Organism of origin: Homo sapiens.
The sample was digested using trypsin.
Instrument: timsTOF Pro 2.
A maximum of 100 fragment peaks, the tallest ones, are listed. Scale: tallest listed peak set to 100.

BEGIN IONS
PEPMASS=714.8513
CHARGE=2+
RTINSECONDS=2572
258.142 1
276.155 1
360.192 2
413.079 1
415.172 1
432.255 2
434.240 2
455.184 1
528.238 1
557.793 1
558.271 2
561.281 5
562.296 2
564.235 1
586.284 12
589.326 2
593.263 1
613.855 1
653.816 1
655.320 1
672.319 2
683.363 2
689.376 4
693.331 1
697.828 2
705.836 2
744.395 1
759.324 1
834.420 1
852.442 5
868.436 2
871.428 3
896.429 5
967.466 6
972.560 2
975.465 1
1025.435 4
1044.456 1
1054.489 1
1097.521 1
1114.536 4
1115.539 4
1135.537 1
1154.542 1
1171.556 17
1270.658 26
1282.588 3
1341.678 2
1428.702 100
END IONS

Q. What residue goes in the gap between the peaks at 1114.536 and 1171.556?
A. Gap: 57.020 | Match: glycine (G) | Residue mass: 57.021

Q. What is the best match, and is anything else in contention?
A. {"SAVGFDYKGEVEK": "99%"}

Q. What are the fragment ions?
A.
- y2, 276.155
- y5, 561.281
- y6, 689.376
- y7, 852.442
- y8, 967.466
- y9, 1114.536
- y10, 1171.556
- y10++, 586.284
- y12, 1341.678
- b3, 258.142
- b10, 1054.489
- b12, 1282.588
- y7-H2O, 834.420
- y9-NH3, 1097.521
- y10-NH3, 1154.542
- b11-H2O, 1135.537
- parent-H2O++, 705.836
- parent, 1428.702
- y9 isotope, 1115.539

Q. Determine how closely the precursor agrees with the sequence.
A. m/z calculated: 714.8539. Resulting error: -3.6 ppm.

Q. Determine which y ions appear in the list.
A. y2, y5, y6, y7, y8, y9, y10 and y12.

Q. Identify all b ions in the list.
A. b3, b10 and b12.